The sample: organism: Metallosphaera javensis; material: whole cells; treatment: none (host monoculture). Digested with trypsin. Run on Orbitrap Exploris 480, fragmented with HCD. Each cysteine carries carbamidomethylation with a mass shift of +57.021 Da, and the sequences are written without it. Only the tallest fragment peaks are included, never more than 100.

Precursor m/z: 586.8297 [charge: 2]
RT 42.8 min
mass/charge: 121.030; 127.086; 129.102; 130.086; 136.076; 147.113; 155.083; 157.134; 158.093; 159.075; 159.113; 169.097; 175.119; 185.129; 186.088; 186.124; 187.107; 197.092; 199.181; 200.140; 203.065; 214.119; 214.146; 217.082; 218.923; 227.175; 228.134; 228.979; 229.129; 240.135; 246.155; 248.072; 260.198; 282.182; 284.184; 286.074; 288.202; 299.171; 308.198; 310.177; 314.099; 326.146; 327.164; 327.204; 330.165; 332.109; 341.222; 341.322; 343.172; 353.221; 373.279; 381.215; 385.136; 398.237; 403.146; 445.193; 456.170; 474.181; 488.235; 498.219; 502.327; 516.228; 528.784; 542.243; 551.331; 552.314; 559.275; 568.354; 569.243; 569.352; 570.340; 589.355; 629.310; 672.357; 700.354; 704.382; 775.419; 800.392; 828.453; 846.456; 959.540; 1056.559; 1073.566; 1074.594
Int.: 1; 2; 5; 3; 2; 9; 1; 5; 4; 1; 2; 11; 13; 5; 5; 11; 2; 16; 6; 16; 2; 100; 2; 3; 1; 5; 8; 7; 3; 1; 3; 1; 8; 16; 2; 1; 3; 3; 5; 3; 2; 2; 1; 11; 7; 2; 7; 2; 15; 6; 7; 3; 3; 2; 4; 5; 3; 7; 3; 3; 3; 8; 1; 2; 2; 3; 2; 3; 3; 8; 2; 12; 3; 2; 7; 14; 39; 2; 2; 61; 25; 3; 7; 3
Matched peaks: 129.102: y1-H2O, 130.086: y1-NH3, 147.113: y1, 157.134: int. IA-CO, 185.129: int. IA, 186.124: a2, 197.092: b2-NH3, 199.181: int. LI-CO, 200.140: int. NI-CO, 203.065: int. DS, 214.119: b2, 217.082: int. SE, 227.175: int. LI, 228.134: int. NI, 260.198: y2, 299.171: int. NIA, 310.177: b3-NH3, 314.099: int. DSE-H2O, 327.204: b3, 330.165: int. SEL, 332.109: int. DSE, 373.279: y3, 381.215: b4-NH3, 398.237: b4, 403.146: int. ADSE, 445.193: int. DSEL, 502.327: y4, 528.784: y10-NH3^2+, 589.355: y5, 704.382: y6, 775.419: y7, 800.392: b8, 828.453: y8-H2O, 846.456: y8, 959.540: y9, 1056.559: y10-NH3, 1073.566: y10
Candidates:
- VNIAADSELIK: firm, 99%
PTMs: none | Calculated mass: 1171.6449 Da | Mass error: -0.0 ppm | Bonds covered: 10 of 10 | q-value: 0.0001 | Measured neutral mass: 1171.645 Da | Stretches of unproven order: none